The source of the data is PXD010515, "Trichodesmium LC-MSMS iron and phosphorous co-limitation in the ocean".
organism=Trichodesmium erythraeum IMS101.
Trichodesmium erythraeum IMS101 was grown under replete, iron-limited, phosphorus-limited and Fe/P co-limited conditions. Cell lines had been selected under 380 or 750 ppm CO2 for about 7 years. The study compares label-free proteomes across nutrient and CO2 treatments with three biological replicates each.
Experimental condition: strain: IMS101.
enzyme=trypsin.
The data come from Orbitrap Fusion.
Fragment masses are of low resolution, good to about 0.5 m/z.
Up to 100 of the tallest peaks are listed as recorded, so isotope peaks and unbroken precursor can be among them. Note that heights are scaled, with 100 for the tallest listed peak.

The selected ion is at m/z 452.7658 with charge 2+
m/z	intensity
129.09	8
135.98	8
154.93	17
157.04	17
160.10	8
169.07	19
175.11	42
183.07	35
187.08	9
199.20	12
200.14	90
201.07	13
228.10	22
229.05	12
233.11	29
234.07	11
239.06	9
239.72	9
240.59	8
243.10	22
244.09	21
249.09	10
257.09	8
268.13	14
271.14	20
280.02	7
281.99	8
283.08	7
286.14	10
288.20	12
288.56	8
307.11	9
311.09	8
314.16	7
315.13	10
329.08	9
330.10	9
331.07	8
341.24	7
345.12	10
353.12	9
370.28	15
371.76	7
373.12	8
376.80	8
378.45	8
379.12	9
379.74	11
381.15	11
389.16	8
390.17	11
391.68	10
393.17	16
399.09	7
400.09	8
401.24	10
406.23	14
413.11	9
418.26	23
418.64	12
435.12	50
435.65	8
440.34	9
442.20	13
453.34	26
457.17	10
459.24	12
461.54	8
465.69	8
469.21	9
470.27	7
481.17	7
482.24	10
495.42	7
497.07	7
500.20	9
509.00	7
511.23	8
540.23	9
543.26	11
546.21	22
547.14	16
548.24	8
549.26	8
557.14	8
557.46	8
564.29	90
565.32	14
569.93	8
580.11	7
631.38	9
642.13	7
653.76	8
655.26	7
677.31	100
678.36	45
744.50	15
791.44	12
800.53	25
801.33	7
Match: NLIEFLR (almost certain, 98%)
PTMs: none
Molecular formula: C42H69N11O11
Calculated monoisotopic mass: 903.5178 Da
Error: -0.8 ppm
Cleavages seen: 5 of 6
Residues the ladder does not order: N1-L2
What each peak is: y(1)-H2O = 157.04, y(1) = 175.11, a(2) = 200.14, b(2) = 228.10, y(2)-NH3 = 271.14, y(2) = 288.20, b(3) = 341.24, y(3)-NH3 = 418.26, y(3) = 435.12, b(4) = 470.27, y(4) = 564.29, y(4) isotope = 565.32, y(5) = 677.31, y(5) isotope = 678.36